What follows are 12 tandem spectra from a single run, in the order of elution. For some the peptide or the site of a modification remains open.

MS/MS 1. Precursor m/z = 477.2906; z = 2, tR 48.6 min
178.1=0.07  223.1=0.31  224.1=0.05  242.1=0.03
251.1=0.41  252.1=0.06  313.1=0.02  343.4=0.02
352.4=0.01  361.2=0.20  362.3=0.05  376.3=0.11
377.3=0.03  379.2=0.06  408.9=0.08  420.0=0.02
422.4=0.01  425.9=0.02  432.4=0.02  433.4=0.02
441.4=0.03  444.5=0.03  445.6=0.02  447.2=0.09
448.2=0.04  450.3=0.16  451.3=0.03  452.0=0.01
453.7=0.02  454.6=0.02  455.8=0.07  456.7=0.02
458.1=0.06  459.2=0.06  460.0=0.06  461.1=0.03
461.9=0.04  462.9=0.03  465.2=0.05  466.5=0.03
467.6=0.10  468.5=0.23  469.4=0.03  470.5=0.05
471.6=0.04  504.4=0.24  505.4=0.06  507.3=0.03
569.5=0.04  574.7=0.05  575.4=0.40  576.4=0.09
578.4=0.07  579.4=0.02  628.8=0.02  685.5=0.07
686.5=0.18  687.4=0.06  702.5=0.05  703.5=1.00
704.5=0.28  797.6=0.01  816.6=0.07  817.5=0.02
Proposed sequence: HIQAGAK(tmt)
ID confidence: near certain
Competing matches: none found
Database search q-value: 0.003
Labelled peaks:
- y1, 376.3
- y2, 447.2
- y3, 504.4
- y4, 575.4
- y5, 703.5
- y6, 816.6
- b2, 251.1
- b3, 379.2
- b4, 450.3
- b5, 507.3
- b6, 578.4
- y5-H2O, 685.5
- y5-NH3, 686.5
- b3-H2O, 361.2
- a2, 223.1
- precursor-H2O²⁺, 468.5
- y1 isotope, 377.3
- y2 isotope, 448.2
- b4 isotope, 451.3
- y3 isotope, 505.4
- y4 isotope, 576.4
- b6 isotope, 579.4
- y5-NH3 isotope, 687.4
- y5 isotope, 704.5
- y6 isotope, 817.5

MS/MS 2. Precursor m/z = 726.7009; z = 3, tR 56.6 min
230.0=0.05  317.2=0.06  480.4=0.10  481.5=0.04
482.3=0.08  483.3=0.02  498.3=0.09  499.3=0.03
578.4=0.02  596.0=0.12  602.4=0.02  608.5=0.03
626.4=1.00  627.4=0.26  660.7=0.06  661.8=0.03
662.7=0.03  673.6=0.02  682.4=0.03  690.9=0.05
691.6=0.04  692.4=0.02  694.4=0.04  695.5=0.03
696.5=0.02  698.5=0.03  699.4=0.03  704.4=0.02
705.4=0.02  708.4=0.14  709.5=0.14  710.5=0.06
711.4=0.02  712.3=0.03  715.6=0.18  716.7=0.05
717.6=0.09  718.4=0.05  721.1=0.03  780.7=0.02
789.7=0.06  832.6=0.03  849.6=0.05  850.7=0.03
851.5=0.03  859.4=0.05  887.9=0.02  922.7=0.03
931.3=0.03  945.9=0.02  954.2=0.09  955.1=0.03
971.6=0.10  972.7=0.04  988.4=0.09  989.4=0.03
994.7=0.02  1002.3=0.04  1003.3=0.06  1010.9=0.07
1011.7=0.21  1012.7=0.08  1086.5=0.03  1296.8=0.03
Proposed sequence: WNSGREEEGGNLGYK(tmt)PR
ID confidence: toss-up
Competing matches: none found
Labelled peaks:
- y5, 849.6
- y6²⁺, 482.3
- y9²⁺, 596.0
- y10²⁺, 660.7
- y15³⁺, 626.4
- b7, 859.4
- b8, 988.4
- b15²⁺, 954.2
- b6-H2O, 712.3
- y5 isotope, 850.7
- b8 isotope, 989.4

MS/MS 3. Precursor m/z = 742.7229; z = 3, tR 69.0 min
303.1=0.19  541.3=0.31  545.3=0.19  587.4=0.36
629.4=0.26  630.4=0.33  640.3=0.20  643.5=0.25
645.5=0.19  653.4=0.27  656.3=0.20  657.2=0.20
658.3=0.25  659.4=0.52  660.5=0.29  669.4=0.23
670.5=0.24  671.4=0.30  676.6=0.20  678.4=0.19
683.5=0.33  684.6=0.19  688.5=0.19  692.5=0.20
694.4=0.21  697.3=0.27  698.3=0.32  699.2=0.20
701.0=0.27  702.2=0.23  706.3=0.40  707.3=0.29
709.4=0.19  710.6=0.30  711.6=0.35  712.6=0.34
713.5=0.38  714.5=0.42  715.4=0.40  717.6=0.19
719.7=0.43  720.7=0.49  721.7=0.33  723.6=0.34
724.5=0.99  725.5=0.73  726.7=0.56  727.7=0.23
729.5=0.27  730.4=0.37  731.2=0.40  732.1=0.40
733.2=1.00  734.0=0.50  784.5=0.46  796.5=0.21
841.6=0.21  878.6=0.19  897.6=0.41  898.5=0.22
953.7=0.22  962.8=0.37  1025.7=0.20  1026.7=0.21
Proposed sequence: (tmt)-EQILALQQC(cam)TH(ox)NLEQR
ID confidence: long shot
Competing matches: none found
Labelled peaks:
- y2, 303.1
- y4, 545.3
- y5, 659.4
- b4, 713.5
- b6, 897.6
- b7, 1025.7
- b12²⁺, 841.6
- b14²⁺, 962.8
- b15²⁺, 1026.7
- b14-H2O²⁺, 953.7
- b5 or b11²⁺, 784.5
- y5 isotope, 660.5
- b6 isotope, 898.5

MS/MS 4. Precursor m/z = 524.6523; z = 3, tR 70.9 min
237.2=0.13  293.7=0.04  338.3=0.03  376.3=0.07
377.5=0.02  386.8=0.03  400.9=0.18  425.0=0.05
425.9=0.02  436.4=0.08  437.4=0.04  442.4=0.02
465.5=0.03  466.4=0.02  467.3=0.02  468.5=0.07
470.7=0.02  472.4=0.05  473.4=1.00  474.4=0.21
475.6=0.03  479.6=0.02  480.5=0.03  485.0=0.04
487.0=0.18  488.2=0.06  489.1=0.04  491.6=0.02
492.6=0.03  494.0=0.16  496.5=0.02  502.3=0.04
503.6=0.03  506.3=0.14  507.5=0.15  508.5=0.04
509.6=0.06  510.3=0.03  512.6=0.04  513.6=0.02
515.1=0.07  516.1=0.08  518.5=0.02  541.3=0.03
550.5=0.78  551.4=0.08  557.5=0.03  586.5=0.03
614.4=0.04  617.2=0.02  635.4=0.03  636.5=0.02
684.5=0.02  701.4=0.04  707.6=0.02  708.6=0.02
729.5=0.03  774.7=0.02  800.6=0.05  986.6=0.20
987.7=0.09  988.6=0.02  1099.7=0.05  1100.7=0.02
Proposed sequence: (tmt)-VLTAN(deam)AADLPK(tmt)
ID confidence: near certain
Competing matches: none found
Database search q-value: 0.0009
Labelled peaks:
- y1, 376.3
- y2, 473.4
- y2²⁺, 237.2
- y3, 586.5
- y4, 701.4
- y5²⁺, 386.8
- b2, 442.4
- b4, 614.4
- b5, 729.5
- b6, 800.6
- b6²⁺, 400.9
- b7²⁺, 436.4
- b8, 986.6
- b8²⁺, 494.0
- b9, 1099.7
- b9²⁺, 550.5
- y8-H2O²⁺, 506.3
- y1 isotope, 377.5
- y2 isotope, 474.4
- b8 isotope, 987.7
- b9 isotope, 1100.7

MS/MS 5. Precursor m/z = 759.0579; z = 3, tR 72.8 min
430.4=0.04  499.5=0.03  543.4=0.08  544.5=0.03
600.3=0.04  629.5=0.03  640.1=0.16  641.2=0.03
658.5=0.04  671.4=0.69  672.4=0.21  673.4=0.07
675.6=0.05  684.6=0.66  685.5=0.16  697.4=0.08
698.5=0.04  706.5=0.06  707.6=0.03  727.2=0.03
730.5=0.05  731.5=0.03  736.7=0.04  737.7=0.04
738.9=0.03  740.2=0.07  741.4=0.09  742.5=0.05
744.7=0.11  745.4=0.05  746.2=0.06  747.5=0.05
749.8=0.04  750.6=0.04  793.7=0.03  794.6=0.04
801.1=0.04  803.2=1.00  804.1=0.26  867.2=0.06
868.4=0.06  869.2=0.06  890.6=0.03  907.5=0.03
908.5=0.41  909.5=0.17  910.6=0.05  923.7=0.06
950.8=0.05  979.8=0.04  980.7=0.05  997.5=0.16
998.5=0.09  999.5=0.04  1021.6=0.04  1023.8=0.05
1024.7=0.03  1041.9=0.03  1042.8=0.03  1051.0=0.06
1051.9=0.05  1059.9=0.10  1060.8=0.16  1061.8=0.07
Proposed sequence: (tmt)-SLLYSDITRPGGN(deam)MYTTR
ID confidence: near certain
Competing matches: none found
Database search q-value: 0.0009
Labelled peaks:
- y5, 671.4
- y9, 997.5
- y12²⁺, 684.6
- b2, 430.4
- b3, 543.4
- b4, 706.5
- b6, 908.5
- b7, 1021.6
- b9²⁺, 640.1
- b13²⁺, 803.2
- b17²⁺, 1051.0
- b3 isotope, 544.5
- y5 isotope, 672.4
- b4 isotope, 707.6
- b6 isotope, 909.5
- y9 isotope, 998.5

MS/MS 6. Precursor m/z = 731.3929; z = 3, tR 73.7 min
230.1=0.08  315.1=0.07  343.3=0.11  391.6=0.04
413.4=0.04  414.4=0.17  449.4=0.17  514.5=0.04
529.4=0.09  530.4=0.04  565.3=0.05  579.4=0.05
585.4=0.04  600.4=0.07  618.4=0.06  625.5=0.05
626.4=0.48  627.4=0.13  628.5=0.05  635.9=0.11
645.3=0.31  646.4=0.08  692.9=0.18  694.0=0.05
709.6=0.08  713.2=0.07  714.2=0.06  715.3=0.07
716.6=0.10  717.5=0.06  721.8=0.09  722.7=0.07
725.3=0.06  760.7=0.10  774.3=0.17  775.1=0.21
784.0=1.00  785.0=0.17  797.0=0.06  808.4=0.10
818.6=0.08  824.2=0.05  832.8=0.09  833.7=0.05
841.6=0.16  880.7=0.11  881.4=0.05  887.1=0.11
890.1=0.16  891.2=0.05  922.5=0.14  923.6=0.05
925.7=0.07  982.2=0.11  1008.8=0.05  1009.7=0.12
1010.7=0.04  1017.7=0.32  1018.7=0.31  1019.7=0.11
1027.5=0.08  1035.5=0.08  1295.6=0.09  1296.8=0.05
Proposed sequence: (tmt)-LAPN(deam)RDFILNYPQTSGR
ID confidence: near certain
Competing matches: none found
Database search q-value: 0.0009
Labelled peaks:
- y6, 645.3
- y7, 808.4
- y8, 922.5
- y9, 1035.5
- y11, 1295.6
- y13²⁺, 784.0
- y14²⁺, 841.6
- y15²⁺, 890.1
- y16²⁺, 925.7
- b1, 343.3
- b2, 414.4
- b4, 626.4
- b6²⁺, 449.4
- b8²⁺, 579.4
- b9²⁺, 635.9
- b10²⁺, 692.9
- b11²⁺, 774.3
- b13²⁺, 887.1
- b16²⁺, 1009.7
- b7-NH3, 1027.5
- b4 isotope, 627.4
- y6 isotope, 646.4
- y8 isotope, 923.6
- y11 isotope, 1296.8

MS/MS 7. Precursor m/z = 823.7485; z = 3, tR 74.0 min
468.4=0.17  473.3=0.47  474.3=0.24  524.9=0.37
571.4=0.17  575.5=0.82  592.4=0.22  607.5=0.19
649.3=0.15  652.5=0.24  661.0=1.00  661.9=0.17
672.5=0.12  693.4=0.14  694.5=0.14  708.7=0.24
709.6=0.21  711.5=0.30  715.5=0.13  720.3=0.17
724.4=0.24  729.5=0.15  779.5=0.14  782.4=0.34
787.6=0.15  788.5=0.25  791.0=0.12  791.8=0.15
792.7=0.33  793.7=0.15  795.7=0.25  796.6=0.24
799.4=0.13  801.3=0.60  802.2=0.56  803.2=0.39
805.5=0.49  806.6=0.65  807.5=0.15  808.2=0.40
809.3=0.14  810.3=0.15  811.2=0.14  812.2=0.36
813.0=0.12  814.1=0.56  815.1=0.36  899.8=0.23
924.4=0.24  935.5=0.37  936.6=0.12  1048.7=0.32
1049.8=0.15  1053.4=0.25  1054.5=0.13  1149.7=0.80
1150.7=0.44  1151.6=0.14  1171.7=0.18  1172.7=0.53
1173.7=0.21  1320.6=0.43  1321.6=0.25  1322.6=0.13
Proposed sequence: (tmt)-AYGATLELTPGIEGM(diox)AGC(cam)IQR
ID confidence: long shot
Competing matches: none found
Labelled peaks:
- y8, 924.4
- y9, 1053.4
- y12, 1320.6
- y12²⁺, 661.0
- y13²⁺, 711.5
- b4, 592.4
- b5, 693.4
- b6, 806.6
- b7, 935.5
- b8, 1048.7
- b9, 1149.7
- b6-H2O, 788.5
- b6 isotope, 807.5
- b7 isotope, 936.6
- b8 isotope, 1049.8
- y9 isotope, 1054.5
- b9 isotope, 1150.7
- y12 isotope, 1321.6

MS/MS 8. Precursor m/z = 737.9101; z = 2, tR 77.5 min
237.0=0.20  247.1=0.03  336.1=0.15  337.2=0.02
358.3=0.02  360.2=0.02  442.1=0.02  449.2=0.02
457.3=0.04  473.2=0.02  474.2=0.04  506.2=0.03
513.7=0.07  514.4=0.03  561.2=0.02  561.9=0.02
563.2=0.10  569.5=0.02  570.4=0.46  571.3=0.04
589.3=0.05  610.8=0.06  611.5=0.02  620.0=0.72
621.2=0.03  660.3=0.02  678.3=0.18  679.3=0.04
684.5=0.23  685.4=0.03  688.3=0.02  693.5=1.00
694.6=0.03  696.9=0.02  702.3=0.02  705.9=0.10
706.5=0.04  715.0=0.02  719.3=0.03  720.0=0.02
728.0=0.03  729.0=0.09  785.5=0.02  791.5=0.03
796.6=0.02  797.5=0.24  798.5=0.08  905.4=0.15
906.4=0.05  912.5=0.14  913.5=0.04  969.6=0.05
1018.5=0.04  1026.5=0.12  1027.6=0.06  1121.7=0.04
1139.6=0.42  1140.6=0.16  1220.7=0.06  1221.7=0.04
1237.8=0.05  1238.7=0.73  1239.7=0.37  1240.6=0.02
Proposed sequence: (tmt)-QVINIDGGLVM(ox)A
ID confidence: near certain
Competing matches: none found
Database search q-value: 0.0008; Specificity: one end was not made by the enzyme
Labelled peaks:
- y2, 237.0
- y3, 336.1
- y4, 449.2
- y5, 506.2
- y6, 563.2
- y7, 678.3
- y8, 791.5
- y9, 905.4
- y10, 1018.5
- b1, 358.3
- b2, 457.3
- b3, 570.4
- b4, 684.5
- b5, 797.5
- b6, 912.5
- b7, 969.6
- b8, 1026.5
- b9, 1139.6
- b10, 1238.7
- y7-H2O, 660.3
- b9-H2O, 1121.7
- b10-H2O, 1220.7
- precursor-H2O²⁺, 729.0
- b3 isotope, 571.3
- y7 isotope, 679.3
- b4 isotope, 685.4
- b5 isotope, 798.5
- y9 isotope, 906.4
- b6 isotope, 913.5
- b8 isotope, 1027.6
- b9 isotope, 1140.6
- b10 isotope, 1239.7

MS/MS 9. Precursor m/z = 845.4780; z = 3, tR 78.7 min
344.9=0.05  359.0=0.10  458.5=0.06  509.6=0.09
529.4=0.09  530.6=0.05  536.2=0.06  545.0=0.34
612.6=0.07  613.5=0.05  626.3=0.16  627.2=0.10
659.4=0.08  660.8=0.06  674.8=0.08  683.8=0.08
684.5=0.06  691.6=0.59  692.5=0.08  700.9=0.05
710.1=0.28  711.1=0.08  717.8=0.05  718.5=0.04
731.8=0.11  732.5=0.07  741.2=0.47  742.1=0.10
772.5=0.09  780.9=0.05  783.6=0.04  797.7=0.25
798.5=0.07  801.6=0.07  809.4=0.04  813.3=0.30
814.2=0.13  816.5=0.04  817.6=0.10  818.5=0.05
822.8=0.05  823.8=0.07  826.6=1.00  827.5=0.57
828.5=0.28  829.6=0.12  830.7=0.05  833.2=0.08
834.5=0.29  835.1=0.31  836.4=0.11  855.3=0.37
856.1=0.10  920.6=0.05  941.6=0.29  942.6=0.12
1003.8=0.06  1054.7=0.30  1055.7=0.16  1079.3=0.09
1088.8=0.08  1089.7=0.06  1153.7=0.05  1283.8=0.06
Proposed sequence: none found

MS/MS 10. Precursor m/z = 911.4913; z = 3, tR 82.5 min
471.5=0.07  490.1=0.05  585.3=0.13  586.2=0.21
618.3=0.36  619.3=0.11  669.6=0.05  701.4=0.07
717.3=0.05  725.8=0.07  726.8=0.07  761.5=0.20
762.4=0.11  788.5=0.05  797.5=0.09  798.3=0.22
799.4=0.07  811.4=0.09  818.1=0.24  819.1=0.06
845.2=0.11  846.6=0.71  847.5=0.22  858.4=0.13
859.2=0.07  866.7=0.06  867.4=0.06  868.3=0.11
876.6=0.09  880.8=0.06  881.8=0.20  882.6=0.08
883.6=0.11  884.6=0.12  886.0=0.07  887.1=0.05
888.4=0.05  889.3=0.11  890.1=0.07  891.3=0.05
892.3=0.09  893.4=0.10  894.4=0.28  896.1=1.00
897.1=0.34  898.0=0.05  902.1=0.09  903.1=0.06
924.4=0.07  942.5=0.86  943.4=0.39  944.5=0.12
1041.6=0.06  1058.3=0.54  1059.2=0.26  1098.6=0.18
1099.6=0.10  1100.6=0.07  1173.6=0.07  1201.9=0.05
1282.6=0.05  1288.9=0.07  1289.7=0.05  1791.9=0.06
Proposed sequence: (tmt)-C(cam)LN(deam)GLRETYLALGVPGASVAEGVR
ID confidence: near certain
Competing matches: none found
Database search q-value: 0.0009
Labelled peaks:
- y7, 717.3
- y9, 845.2
- y10, 942.5
- y11, 1041.6
- y12, 1098.6
- y14, 1282.6
- y21²⁺, 1058.3
- b3, 618.3
- b9²⁺, 669.6
- b10²⁺, 725.8
- b11²⁺, 761.5
- b12²⁺, 818.1
- b13²⁺, 846.6
- b14²⁺, 896.1
- b21²⁺, 1201.9
- y10-H2O, 924.4
- y18-H2O²⁺, 886.0
- b3 isotope, 619.3
- y10 isotope, 943.4
- y12 isotope, 1099.6

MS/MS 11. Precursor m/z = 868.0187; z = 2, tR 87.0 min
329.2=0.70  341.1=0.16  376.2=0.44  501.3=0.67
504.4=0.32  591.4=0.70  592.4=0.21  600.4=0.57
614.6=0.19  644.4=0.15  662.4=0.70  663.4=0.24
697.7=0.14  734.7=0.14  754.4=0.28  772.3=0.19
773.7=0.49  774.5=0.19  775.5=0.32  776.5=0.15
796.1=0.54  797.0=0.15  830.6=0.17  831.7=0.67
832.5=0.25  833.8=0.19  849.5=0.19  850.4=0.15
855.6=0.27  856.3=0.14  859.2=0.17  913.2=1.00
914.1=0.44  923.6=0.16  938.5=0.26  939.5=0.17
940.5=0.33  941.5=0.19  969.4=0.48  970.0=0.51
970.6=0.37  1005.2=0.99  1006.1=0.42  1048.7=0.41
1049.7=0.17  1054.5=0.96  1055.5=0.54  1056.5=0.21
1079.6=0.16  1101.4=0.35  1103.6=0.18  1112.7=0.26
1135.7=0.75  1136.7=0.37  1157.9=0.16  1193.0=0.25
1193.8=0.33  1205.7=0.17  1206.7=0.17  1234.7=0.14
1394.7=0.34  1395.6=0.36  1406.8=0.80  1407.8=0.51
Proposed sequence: (tmt)-AAEVPILGVIVN(deam)GPR
ID confidence: likely
Competing matches: none found
Labelled peaks:
- y3, 329.2
- y11, 1135.7
- y12, 1234.7
- b3, 501.3
- b4, 600.4
- b7, 923.6
- b9, 1079.6
- b12, 1406.8
- precursor-H2O²⁺, 859.2
- y11 isotope, 1136.7
- b12 isotope, 1407.8

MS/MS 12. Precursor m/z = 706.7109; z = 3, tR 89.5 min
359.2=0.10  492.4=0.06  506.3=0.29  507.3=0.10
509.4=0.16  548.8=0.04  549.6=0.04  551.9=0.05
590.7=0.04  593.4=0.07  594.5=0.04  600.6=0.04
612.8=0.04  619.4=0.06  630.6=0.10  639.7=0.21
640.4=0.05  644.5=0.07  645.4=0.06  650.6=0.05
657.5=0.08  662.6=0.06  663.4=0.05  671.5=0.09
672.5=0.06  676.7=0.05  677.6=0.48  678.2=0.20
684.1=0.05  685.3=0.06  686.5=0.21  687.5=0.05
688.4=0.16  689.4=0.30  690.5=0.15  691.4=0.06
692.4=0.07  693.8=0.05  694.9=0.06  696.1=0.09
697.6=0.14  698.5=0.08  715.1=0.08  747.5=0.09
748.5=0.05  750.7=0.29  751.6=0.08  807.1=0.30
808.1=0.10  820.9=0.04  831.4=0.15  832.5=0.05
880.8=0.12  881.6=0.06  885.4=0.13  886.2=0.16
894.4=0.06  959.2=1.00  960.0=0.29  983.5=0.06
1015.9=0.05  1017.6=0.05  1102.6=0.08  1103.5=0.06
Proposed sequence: (tmt)-GAGNDPLEIQFGAIFPSR
ID confidence: very likely
Competing matches: none found
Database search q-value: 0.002; Specificity: one end was not made by the enzyme
Labelled peaks:
- y3, 359.2
- y4, 506.3
- y5, 619.4
- y7, 747.5
- y12²⁺, 689.4
- b5, 644.5
- b8, 983.5
- b10²⁺, 612.8
- b11²⁺, 686.5
- b12²⁺, 715.1
- b13²⁺, 750.7
- b14²⁺, 807.1
- b11-H2O²⁺, 677.6
- b15²⁺ or y16²⁺, 880.8
- y4 isotope, 507.3
- y7 isotope, 748.5

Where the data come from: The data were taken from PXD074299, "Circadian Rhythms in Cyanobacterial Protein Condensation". The sample originates from Synechococcus elongatus PCC 7942 = FACHB-805. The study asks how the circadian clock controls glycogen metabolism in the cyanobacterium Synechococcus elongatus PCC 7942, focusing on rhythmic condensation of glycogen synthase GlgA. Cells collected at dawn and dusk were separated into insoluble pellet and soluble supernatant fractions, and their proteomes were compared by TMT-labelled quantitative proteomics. Proteins were proteolysed with trypsin. Precursors were fragmented using CID; instrument: Orbitrap Fusion Lumos. Fragment masses are of low resolution, good to about 0.5 m/z.